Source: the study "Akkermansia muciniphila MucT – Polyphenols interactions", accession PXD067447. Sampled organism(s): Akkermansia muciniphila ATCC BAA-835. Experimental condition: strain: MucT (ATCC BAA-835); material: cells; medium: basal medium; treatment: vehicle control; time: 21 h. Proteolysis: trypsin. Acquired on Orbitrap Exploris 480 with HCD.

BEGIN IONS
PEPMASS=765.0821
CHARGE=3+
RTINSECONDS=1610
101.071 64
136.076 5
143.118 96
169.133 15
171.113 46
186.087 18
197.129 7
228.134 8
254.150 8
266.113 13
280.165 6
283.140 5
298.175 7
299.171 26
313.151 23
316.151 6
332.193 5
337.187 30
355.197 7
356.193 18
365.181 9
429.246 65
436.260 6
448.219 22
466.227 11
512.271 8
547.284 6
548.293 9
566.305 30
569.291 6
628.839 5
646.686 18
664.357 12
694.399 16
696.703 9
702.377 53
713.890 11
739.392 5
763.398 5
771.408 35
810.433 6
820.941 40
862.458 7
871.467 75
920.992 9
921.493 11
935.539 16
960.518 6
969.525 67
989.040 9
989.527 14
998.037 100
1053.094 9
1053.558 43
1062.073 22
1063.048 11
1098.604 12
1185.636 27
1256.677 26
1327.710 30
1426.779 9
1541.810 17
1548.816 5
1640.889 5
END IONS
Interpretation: AVQGPVTVDVAASYLQKHPNAK [99%]
Modifications: none
Calculated monoisotopic mass: 2292.2226 Da
Precursor error: +0.8 ppm
Explained intensity: 81%
Cleavages seen: 17 of 21
Residues the ladder does not order: A1-V2, L15-Q16, N20-K22
Peak labels: immonium Q = 101.071; immonium Y = 136.076; a2 = 143.118; int. PV-CO = 169.133; b2 = 171.113; int. QG = 186.087; int. PV = 197.129; int. VQ = 228.134; int. GPV = 254.150; int. PVT-H2O = 280.165; int. QGP = 283.140; int. PVT = 298.175; b3 = 299.171; int. TVD = 316.151; y3 = 332.193; int. GPVT = 355.197; b4 = 356.193; y4 = 429.246; int. PVTVD = 512.271; y5 = 566.305; y11++ = 628.839; y12++ = 664.357; y6 = 694.399; y13++ = 713.890; y14++ = 771.408; y15++ = 820.941; y16-H2O++ = 862.458; y16++ = 871.467; y17++ = 920.992; y17++ 13C = 921.493; y8 = 935.539; y18-H2O++ = 960.518; y18++ = 969.525; y19-H2O++ = 989.040; y19-NH3++ = 989.527; y19++ = 998.037; y20-NH3++ = 1053.558; y20++ = 1062.073; y9 = 1098.604; y10 = 1185.636; y11 = 1256.677; y12 = 1327.710; y13 = 1426.779; y14 = 1541.810; y15 = 1640.889